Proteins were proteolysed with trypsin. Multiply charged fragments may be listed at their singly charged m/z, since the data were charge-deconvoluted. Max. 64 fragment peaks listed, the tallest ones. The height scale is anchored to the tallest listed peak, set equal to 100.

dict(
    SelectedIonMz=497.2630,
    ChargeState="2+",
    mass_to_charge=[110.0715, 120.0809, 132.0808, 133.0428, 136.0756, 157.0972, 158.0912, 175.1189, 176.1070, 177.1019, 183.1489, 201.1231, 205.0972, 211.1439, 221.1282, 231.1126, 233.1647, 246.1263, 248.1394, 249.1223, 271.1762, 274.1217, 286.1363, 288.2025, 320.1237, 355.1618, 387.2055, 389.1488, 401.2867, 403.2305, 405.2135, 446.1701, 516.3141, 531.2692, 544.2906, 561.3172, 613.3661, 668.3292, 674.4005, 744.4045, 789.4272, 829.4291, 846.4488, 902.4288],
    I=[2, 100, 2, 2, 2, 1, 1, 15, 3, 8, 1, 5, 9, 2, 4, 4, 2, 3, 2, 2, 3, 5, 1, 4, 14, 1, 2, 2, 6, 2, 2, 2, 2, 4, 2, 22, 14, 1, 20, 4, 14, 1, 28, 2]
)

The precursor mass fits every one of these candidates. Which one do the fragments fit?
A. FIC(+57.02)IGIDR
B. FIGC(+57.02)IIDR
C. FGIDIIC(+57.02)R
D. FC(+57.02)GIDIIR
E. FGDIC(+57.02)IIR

Pick E, FGDIC(+57.02)IIR.

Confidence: 99%
Assigned peaks:
175.12 → y1
288.20 → y2
401.29 → y3
561.32 → y4
674.40 → y5
789.43 → y6
846.45 → y7
205.10 → b2
320.12 → b3
158.09 → y1-NH3
271.18 → y2-NH3
544.29 → y4-NH3
829.43 → y7-NH3
177.10 → a2
246.13 → internal IC(+57.02)-CO
274.12 → internal IC(+57.02)
387.21 → internal IC(+57.02)I
389.15 → internal DIC(+57.02)
446.17 → internal GDIC(+57.02)
120.08 → immonium F
133.04 → immonium C(cam)